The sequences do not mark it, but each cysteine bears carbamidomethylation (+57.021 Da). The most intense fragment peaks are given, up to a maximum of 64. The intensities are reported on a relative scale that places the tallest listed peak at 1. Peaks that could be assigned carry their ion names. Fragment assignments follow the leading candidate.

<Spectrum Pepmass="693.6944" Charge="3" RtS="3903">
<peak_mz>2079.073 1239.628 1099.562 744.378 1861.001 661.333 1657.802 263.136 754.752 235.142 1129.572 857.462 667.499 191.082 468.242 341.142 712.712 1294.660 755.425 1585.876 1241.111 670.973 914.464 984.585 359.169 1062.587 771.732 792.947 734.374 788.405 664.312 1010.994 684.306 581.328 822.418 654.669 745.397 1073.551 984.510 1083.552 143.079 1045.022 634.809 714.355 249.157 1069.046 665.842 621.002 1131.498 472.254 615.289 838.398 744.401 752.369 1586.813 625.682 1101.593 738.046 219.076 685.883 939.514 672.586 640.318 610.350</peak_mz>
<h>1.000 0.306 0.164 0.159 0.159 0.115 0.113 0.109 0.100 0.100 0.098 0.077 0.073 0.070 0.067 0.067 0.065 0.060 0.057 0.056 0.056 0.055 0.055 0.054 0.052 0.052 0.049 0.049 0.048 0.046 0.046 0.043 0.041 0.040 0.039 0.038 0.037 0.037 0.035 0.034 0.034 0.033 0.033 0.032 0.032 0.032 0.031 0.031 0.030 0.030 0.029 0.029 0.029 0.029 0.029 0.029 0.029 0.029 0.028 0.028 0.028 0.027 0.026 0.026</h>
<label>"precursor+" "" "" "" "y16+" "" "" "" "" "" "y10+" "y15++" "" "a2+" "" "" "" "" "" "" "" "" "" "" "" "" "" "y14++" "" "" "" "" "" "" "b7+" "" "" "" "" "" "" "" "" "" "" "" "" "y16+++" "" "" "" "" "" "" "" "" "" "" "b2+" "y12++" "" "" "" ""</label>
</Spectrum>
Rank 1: SMFELTIKPEDSDIVLNK (90%)
Modified residues: none | Elemental formula: C92H151N21O31S | Cleavages seen: 6 of 17 | Protein: Isochorismatase family protein (CPM_0177, A0A1N5SFZ5) | Position in protein: 88-105 | Measured neutral mass: 2078.061 Da | Residues the ladder does not order: S1-M2, L5-T6, P9-K18

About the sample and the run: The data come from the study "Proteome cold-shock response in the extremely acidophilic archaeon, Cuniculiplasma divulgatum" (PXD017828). Organism of origin: Cuniculiplasma divulgatum. Enzymatic digestion was performed using trypsin.